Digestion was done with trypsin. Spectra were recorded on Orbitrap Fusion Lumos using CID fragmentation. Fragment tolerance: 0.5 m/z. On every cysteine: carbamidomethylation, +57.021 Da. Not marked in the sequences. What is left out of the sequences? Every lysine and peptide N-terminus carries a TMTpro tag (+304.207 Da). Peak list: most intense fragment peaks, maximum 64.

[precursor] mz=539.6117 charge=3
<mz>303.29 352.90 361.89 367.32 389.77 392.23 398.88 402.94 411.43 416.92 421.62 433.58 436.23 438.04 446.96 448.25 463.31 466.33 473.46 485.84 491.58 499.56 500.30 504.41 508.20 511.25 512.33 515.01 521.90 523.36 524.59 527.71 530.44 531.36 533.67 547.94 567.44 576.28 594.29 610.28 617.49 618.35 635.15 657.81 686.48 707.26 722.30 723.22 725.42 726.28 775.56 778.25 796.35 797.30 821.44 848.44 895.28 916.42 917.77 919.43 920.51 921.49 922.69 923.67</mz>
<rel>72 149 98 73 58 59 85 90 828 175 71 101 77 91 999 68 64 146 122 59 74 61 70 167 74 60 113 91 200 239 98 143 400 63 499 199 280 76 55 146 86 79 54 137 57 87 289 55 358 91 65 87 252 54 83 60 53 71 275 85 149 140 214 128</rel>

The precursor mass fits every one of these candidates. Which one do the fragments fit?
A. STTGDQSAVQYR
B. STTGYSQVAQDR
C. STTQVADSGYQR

STTQVADSGYQR, labeled C. b and y ions that find a matching peak: 6 for A, 3 for B and 14 for C.

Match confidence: very strong
Ion assignments: y2 303.29; y3 466.33; y4 523.36; y5 610.28; y6 725.42; y7 796.35; y7^2 398.88; y9^2 512.33; b1 392.23; b3 594.29; b5 821.44; b5^2 411.43; b6^2 446.96; b7^2 504.41; b8^2 547.94; b10^2 657.81; b9-18^2 567.44; b4 or b11^2 722.30; prec-18^3 533.67; y6 iso1 726.28; y7 iso1 797.30